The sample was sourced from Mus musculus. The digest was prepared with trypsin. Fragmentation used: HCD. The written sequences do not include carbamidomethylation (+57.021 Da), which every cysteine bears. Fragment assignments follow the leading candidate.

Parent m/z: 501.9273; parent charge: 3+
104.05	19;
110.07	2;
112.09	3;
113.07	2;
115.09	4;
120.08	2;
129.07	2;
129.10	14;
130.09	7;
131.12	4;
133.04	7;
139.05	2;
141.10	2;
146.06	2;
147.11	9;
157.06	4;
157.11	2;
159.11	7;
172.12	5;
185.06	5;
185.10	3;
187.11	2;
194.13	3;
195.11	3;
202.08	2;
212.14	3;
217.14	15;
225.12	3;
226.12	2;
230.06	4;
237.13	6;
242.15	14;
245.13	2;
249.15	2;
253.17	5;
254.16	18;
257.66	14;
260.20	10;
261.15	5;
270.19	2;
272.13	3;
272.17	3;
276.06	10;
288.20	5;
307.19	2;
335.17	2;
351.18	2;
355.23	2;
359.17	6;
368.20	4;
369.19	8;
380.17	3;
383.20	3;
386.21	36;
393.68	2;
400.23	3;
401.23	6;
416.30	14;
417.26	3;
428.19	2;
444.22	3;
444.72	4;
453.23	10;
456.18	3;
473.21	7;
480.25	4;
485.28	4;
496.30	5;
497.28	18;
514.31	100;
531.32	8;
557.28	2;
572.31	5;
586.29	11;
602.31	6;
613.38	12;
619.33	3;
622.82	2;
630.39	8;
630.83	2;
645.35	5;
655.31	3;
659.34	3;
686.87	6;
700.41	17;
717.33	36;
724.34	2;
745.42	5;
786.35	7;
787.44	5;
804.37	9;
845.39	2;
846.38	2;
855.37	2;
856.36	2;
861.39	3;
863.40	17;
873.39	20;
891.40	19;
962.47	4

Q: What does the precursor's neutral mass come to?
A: Take the m/z, subtract 1.00728, multiply what remains by 3, and you get 1502.760 Da.

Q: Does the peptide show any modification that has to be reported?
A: None.

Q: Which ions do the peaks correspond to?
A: y1 +K = 147.11, y2 +N = 261.15, y3 +R = 417.26, y4 +P = 514.31, y4(2+) = 257.66, y5 +V = 613.38, y5(2+) = 307.19, y6 +S = 700.41, y7 +S = 787.44, y12(2+) = 686.87, b2 +ML = 245.13, b3 +R = 401.23, b5 +SN = 602.31, b6 +D = 717.33, b6(2+) = 359.17, b7 +S = 804.37, b8 +S = 891.40, y1-H2O = 129.10, y1-NH3 = 130.09, y3-NH3 = 400.23, y4-H2O = 496.30, y4-NH3 = 497.28, y4-NH3(2+) = 249.15, b7-H2O = 786.35, b7-H2O(2+) = 393.68, b8-H2O = 873.39, a2 = 217.14, a8 = 863.40, int. SV-CO = 159.11, int. SV = 187.11, int. SN = 202.08, int. PR = 254.16, int. LR = 270.19, int. PRN = 368.20, int. RSND = 473.21, imm(M) = 104.05, imm(R-NH3) = 112.09

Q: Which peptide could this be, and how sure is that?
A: MLRSNDSSVPRNK (0.99)

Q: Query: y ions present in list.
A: y1, y2, y3, y4, y5, y6, y7 and y12.